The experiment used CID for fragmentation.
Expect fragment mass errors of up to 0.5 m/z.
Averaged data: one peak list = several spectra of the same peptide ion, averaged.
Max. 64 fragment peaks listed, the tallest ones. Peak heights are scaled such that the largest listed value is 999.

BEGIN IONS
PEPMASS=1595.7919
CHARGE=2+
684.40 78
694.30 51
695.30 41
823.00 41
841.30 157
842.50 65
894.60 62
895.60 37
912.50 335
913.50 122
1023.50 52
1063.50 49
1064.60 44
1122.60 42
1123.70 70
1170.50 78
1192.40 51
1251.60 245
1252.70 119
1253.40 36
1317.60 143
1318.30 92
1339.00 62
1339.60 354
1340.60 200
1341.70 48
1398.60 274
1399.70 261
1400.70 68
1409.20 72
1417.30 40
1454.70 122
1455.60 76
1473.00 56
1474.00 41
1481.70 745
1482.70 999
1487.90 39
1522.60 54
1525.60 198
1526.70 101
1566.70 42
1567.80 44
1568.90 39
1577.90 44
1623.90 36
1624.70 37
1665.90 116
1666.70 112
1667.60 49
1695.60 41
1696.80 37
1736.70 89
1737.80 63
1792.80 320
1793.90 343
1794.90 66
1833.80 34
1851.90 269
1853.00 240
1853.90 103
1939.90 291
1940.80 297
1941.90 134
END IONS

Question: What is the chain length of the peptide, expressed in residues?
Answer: It has 30 residues.

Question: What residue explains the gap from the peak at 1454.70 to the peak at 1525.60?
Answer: Measured gap 70.90 versus residue mass 71.04: a match to alanine (A).

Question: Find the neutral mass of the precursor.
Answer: Neutral mass: 3189.569 Da; formula: (m/z − 1.00728) × 2.

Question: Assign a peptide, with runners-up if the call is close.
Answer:
1. LDGASLHFAPLEFPAVADFEC(cam)TTALVEAAK 0.99

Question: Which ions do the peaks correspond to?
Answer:
mz,ion
1063.50,y10
1192.40,y11
1339.60,y12
1454.70,y13
1525.60,y14
1695.60,y16
1792.80,y17
1939.90,y18
1317.60,y24^2
1481.70,y28^2
694.30,b7
841.30,b8
912.50,b9
1122.60,b11
1251.60,b12
1398.60,b13
1566.70,b15
1665.90,b16
1736.70,b17
1851.90,b18
684.40,y7-NH3
894.60,b9-H2O
1833.80,b18-H2O
895.60,b9-H2O iso1
913.50,b9 iso1
1252.70,b12 iso1
1340.60,y12 iso1
1399.70,b13 iso1
1455.60,y13 iso1
1526.70,y14 iso1
1567.80,b15 iso1
1737.80,b17 iso1
1793.90,y17 iso1
1853.00,b18 iso1
1940.80,y18 iso1

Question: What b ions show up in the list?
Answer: b7, b8, b9, b11, b12, b13, b15, b16, b17 and b18.

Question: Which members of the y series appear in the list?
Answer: y10, y11, y12, y13, y14, y16, y17, y18, y24 and y28.

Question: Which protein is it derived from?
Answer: Uridine phosphorylase (udp, P12758), residues 116 to 145.

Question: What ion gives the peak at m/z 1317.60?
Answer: m/z 1317.60 = y24^2; the last 24 residues (HFAPLEFPAVADFECTTALVEAAK), charge 2+.